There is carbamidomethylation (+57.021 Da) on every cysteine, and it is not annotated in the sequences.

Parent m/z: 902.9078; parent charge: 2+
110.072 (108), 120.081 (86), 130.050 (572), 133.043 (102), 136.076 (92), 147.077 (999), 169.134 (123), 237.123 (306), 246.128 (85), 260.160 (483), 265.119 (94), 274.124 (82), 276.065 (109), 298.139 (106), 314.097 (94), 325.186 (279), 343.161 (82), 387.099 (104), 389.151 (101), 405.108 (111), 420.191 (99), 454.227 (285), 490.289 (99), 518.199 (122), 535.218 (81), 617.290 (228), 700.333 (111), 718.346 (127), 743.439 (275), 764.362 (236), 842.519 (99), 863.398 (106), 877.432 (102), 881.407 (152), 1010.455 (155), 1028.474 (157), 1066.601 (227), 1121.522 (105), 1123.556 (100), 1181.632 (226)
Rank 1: TYPVQEYFLEDCIQ (99%)
Modifications: only the fixed ones | Calculated mass: 1803.8026 Da | Precursor mass error: -0.8 ppm | Matched intensity: 75% | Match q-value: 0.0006 | From protein: ATP-dependent RNA helicase A (DHX9, Q08211) | Residues: 567-580 | Neutral mass: 1803.801 Da | Peptide ends: one end was not made by the enzyme
Assignments: immonium F at 120.081 | y1-NH3+ at 130.050 | immonium C(cam) at 133.043 | immonium Y at 136.076 | y1+ at 147.077 | a2+ at 237.123 | int CI-CO at 246.128 | y2+ at 260.160 | b2+ at 265.119 | int CI at 274.124 | int DC at 276.065 | int PVQ at 325.186 | int EDC-H2O at 387.099 | int DCI at 389.151 | int EDC at 405.108 | y3+ at 420.191 | int PVQE at 454.227 | y4+ at 535.218 | int PVQEY at 617.290 | b6-H2O+ at 700.333 | b6+ at 718.346 | int PVQEYF at 764.362 | b7-H2O+ at 863.398 | b7+ at 881.407 | b8-H2O+ at 1010.455 | b8+ at 1028.474 | b9-H2O+ at 1123.556

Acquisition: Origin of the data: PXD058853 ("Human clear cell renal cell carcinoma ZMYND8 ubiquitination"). Sample source (organism): Homo sapiens. Conditions of this sample: strain: HEK293T; material: cell lysate immunoprecipitate; genotype: overexpression of tagged ZMYND8, ubiquitin and SPOP. Digestion was done with trypsin. Source instrument: LTQ Orbitrap Elite. Charge deconvolution was applied to those fragments whose charge was readable.